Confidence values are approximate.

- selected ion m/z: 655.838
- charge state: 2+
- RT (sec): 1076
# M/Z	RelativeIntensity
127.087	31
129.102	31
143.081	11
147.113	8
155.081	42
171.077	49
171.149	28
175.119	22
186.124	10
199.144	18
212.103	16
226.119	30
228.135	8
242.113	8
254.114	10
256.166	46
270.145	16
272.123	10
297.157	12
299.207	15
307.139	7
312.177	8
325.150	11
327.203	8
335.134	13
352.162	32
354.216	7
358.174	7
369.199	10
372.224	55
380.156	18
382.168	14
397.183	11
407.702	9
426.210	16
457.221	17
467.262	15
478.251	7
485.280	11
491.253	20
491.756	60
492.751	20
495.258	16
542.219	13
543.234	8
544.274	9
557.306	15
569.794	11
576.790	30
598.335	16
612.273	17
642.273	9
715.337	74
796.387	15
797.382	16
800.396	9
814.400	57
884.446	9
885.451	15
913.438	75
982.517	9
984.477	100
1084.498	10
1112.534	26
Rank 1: VVGAP(+15.99)GVP(+15.99)GAP(+15.99)GER (40%)
Observed mass: 1309.661 Da
Interpreted peaks: 175.119 -> y1 | 715.337 -> y7 | 358.174 -> y7²⁺ | 814.400 -> y8 | 407.702 -> y8²⁺ | 984.477 -> y10 | 1112.534 -> y12 | 199.144 -> b2 | 256.166 -> b3 | 327.203 -> b4 | 796.387 -> y8-H2O | 797.382 -> y8-NH3 | 171.149 -> a2 | 299.207 -> a4 | 228.135 -> internal VGA | 242.113 -> internal GAP(+15.99) | 270.145 -> internal P(+15.99)GV

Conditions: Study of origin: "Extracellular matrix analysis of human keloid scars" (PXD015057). The analysed material came from Homo sapiens. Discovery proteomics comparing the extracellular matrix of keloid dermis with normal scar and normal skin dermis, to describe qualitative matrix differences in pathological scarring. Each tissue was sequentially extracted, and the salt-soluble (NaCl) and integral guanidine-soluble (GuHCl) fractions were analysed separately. Digestion of the proteins employed trypsin. What were the spectra measured on? Q Exactive.